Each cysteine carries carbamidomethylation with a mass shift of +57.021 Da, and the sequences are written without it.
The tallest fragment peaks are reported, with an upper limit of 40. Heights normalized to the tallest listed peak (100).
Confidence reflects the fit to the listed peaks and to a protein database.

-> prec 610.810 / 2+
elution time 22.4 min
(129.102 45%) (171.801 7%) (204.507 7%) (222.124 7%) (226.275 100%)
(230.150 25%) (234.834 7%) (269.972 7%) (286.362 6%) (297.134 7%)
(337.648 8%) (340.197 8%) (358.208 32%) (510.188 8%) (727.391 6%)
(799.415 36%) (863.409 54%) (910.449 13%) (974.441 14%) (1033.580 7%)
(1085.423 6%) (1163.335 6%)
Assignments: y7 (863.409), b2 +TK (230.150), b3 +Q (358.208), y1-H2O (129.102), y7-CH4SO (799.415), y8-NH3 (974.441), b3-H2O (340.197), b8-NH3 (910.449)
Call: TKQPCLQAM[Oxidation]K
Confidence: toss-up

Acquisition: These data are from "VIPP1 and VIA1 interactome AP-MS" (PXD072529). The study's record names Synechocystis sp. PCC 6803 and Chlamydomonas reinhardtii. Protease used: trypsin. Fragmentation was carried out by HCD.